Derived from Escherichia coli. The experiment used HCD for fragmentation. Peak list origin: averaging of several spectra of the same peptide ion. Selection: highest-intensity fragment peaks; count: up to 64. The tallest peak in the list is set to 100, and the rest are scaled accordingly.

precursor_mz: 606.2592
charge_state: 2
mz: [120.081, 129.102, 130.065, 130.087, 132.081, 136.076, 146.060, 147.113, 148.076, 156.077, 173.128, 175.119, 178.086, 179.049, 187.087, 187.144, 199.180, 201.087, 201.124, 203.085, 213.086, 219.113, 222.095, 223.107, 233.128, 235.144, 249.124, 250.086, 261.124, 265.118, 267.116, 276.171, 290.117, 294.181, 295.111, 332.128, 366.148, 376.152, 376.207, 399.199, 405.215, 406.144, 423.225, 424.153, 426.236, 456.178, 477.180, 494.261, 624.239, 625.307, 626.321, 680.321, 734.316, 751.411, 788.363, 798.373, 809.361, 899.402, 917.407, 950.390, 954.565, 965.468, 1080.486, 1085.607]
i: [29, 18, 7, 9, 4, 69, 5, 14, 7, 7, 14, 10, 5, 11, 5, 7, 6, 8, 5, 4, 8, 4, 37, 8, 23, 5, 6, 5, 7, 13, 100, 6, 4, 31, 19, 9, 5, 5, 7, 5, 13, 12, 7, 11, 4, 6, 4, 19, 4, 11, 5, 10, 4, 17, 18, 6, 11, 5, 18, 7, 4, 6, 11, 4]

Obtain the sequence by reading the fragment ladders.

A precursor at m/z 606.2592 with charge 2+ means a neutral mass of 1210.504 Da.

Start at 19.018 (water plus a proton) and follow the y series from the C-terminus:
y1 147.113: +128.095 = K
y2 294.181: +147.068 = F
y3 423.225: +129.044 = E
y4 494.261: +71.036 = A
y5 625.307: +131.046 = M
y6 788.363: +163.056 = Y
y7 917.407: +129.044 = E
Remainder from the last y ion to MH+: 294.10 = a mass that would fit F + M(+15.99), or M + Y

Reading the b ions from the N-terminus, with a proton (1.007) as the start:
b2 295.111: +294.104 = a mass that would fit F + M(+15.99), or M + Y
b3 424.153: +129.042 = E

Result: [294.104]EYMAEFK, incomplete where a mass is shown.

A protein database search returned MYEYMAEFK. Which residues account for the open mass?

Gap 294.104 -> MY (294.104)
Calculated mass 1210.504 Da; observed 1210.504 Da.

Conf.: 99%
Matched peaks: 267.116 [a2]; 136.076 [immonium Y]; 294.181 [y2]; 120.081 [immonium F]; 494.261 [y4]; 295.111 [b2]; 129.102 [y1-H2O]; 917.407 [y7]; 788.363 [y6]; 147.113 [y1]; 405.215 [y3-H2O]; 406.144 [b3-H2O]; 424.153 [b3]; 625.307 [y5]; 332.128 [MAE internal]; 130.087 [y1-NH3]; 201.087 [AE internal]; 423.225 [y3]; 276.171 [y2-H2O]; 456.178 [YEY internal]; 899.402 [y7-H2O]; 366.148 [YMA internal]; 203.085 [MA internal]